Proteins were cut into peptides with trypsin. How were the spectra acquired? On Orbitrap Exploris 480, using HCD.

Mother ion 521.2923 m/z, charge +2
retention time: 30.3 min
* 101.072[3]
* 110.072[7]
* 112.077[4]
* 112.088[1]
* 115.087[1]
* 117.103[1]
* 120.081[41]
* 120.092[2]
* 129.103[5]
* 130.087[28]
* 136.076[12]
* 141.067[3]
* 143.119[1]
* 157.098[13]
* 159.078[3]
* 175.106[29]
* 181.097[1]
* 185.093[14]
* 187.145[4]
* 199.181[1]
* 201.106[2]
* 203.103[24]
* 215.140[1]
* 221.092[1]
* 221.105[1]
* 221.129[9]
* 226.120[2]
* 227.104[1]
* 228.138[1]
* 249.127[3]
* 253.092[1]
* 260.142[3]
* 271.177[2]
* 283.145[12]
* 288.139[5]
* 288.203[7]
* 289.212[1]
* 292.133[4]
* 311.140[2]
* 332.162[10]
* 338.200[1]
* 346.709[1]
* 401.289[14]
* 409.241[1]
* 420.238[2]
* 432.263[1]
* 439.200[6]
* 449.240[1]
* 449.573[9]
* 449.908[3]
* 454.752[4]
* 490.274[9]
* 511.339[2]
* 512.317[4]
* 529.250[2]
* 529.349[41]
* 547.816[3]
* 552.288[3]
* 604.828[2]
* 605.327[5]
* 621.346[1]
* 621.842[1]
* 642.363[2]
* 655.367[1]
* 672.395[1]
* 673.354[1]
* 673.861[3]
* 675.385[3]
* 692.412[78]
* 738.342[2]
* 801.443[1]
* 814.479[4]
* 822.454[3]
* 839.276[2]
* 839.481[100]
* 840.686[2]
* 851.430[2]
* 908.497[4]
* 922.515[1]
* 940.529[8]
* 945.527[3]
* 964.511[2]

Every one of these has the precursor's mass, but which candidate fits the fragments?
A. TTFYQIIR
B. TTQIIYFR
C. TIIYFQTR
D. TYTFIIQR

A (TTFYQIIR).

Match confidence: 99%
Matched peaks: immonium Q = 101.072, immonium R-NH3 = 112.088, immonium F = 120.081, immonium Y = 136.076, a2 = 175.106, b2-H2O = 185.093, b2 = 203.103, int TF-CO = 221.129, int TF = 249.127, y2-NH3 = 271.177, int FY-CO = 283.145, y2 = 288.203, int YQ = 292.133, int FY = 311.140, b3-H2O = 332.162, y5-NH3^2+ = 338.200, y5^2+ = 346.709, y3 = 401.289, int FYQ = 439.200, y4-H2O = 511.339, y4-NH3 = 512.317, y4 = 529.349, int FYQI = 552.288, y5-NH3 = 675.385, y5 = 692.412, y6-NH3 = 822.454, y6 = 839.481, y7-H2O = 922.515, y7 = 940.529